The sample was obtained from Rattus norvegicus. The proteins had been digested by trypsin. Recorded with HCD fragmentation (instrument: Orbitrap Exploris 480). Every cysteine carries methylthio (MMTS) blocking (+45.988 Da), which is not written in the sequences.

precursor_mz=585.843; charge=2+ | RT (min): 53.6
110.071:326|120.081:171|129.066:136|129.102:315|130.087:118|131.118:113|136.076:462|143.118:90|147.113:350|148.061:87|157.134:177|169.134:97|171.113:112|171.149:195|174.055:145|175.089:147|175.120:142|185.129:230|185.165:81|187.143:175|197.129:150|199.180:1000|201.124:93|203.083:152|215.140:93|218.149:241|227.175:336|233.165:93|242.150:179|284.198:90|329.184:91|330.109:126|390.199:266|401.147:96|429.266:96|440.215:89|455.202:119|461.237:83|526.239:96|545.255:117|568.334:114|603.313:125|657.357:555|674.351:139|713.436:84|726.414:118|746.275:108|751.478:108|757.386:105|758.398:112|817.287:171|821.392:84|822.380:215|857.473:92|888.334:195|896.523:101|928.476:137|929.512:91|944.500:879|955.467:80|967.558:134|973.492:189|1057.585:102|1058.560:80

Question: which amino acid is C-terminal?
Lysine, symbol K.

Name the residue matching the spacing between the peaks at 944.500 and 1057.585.
The step is 113.085; leucine or isoleucine (L/I) has residue mass 113.084 and matches it.

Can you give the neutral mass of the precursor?
1169.671 Da [(m/z − 1.00728) × 2].

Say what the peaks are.
147.113: y1 +K, 461.237: y4 +EAN, 657.357: y6 +PV, 329.184: y6++, 857.473: y8 +SL, 944.500: y9 +S, 1057.585: y10 +I, 227.175: b2 +II, 129.102: y1-H2O, 130.087: y1-NH3, 199.180: a2

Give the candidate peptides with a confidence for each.
IISSLPVEANK 0.98

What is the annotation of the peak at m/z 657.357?
The signal at m/z 657.357 is annotated y6: the last 6 residues (PVEANK), charge 1+.

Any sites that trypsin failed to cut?
Count: 0.

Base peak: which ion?
It is a2 at m/z 199.180: the first 2 residues (II), charge 1+, minus CO.